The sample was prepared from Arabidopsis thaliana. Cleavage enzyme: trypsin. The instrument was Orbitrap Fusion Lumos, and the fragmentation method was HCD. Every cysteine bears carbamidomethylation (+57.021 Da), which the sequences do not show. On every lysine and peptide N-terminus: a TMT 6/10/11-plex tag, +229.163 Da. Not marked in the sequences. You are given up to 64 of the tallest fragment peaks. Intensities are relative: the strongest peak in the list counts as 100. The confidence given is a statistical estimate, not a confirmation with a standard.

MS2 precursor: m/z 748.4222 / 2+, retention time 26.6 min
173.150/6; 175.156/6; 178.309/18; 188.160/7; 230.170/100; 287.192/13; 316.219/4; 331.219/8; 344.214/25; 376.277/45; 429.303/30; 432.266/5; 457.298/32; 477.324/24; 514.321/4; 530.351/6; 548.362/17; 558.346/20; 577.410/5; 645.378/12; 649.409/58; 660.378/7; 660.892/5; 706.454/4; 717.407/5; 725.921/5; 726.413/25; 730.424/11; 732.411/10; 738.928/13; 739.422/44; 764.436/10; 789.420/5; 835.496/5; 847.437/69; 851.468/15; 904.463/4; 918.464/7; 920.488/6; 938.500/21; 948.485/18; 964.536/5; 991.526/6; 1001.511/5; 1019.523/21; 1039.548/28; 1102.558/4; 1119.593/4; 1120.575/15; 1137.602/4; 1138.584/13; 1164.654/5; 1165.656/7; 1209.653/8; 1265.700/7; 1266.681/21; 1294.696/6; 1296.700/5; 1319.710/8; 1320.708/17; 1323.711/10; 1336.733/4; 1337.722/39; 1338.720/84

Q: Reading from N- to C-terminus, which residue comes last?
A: K, that is, lysine.

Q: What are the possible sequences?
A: GGITSSDTATK
P(correct): 99%

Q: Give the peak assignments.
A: 230.170 (cleaved tag) | 287.192 (b1) | 316.219 (a2) | 344.214 (b2) | 376.277 (y1) | 429.303 (a3) | 457.298 (b3) | 477.324 (y2) | 530.351 (y3-H2O) | 548.362 (y3) | 558.346 (b4) | 645.378 (b5) | 649.409 (y4) | 732.411 (b6) | 739.422 (p-H2O 2+) | 764.436 (y5) | 847.437 (b7) | 851.468 (y6) | 920.488 (y7-H2O) | 938.500 (y7) | 948.485 (b8) | 991.526 (a9) | 1001.511 (b9-H2O) | 1019.523 (b9) | 1039.548 (y8) | 1102.558 (b10-H2O) | 1120.575 (b10) | 1209.653 (y10)